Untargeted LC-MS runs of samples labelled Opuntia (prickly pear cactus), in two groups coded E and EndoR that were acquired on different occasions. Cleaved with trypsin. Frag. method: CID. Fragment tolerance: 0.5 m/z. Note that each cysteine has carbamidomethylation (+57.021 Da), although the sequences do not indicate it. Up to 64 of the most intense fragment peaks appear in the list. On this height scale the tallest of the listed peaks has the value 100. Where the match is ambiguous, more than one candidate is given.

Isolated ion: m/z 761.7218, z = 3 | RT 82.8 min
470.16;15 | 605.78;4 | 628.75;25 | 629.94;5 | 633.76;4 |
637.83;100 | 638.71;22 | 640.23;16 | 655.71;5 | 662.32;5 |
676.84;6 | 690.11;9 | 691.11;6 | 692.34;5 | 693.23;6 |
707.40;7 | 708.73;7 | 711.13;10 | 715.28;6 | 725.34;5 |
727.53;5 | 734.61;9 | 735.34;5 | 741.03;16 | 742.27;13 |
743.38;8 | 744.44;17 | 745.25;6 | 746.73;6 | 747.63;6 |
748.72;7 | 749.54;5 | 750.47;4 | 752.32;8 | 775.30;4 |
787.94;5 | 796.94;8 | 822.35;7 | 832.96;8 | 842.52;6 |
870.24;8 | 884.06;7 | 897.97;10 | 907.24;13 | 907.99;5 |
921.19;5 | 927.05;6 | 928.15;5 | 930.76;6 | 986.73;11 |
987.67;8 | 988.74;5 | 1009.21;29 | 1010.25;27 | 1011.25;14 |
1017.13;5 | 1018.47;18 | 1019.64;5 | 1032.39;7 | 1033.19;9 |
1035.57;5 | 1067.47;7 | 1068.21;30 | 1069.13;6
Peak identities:
470.16 y4
640.23 y6
741.03 y7
870.24 y8
637.83 y11^2
986.73 y17^2
1068.21 y18^2
796.94 b6
1009.21 b8
907.24 b15^2
628.75 y11-H2O^2
Possible sequences:
1. FYFSDHVLPCFETGIPLLK: 0.99
Modified residues: only the fixed ones
Elemental formula: C110H159N23O28S
Matched intensity: 40%
Observed mass: 2282.144 Da
Order taken from the database: F3-H6, V7-L8, P9-F11, G14-I15, P16-K19